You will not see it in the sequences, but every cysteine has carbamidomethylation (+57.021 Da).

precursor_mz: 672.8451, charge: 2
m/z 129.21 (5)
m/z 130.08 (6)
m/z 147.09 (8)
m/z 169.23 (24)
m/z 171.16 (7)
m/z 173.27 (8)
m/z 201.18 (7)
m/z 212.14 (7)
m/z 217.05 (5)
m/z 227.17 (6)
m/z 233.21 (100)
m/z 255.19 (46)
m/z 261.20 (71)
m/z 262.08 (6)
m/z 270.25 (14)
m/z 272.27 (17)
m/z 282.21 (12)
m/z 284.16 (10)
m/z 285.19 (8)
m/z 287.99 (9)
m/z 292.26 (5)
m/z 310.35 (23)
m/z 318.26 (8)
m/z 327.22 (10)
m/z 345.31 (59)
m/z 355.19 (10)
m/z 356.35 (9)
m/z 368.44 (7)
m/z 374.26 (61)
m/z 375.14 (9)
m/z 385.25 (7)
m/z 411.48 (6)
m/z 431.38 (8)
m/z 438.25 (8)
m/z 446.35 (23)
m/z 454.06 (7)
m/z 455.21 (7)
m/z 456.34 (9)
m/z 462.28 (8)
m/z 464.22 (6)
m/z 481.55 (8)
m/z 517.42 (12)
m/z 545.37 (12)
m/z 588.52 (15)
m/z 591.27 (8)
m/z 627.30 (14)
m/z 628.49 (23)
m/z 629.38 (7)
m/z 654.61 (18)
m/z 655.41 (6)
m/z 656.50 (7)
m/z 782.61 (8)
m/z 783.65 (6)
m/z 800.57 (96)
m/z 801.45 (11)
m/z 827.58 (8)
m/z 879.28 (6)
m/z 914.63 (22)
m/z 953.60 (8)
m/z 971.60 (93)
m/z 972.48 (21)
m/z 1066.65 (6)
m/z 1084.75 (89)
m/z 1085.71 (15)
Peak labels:
* 129.21 = y1-H2O
* 147.09 = y1
* 233.21 = a2
* 261.20 = b2
* 327.22 = y3-H2O
* 345.31 = y3
* 374.26 = b3
* 375.14 = b3 iso1
* 431.38 = b4
* 446.35 = y4
* 517.42 = y5
* 545.37 = b5
* 588.52 = y6
* 782.61 = y8-H2O
* 800.57 = y8
* 801.45 = y8 iso1
* 914.63 = y9
* 953.60 = y10-H2O
* 971.60 = y10
* 972.48 = y10 iso1
* 1066.65 = y11-H2O
* 1084.75 = y11
* 1085.71 = y11 iso1
Proposed peptide: M(+15.99)LLGNPDAATPTK, 0.99
Precursor error: +0.1 ppm; Bonds covered: 9 of 12; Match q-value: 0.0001; Protein: DNA-directed RNA polymerase subunit beta (rpoB, Q9RVV9); Taxon: Deinococcus radiodurans; Observed mass: 1343.676 Da

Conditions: Enzymatic digestion was performed using trypsin. The peptide ions were fragmented by HCD. Expect fragment mass errors of up to 0.5 m/z.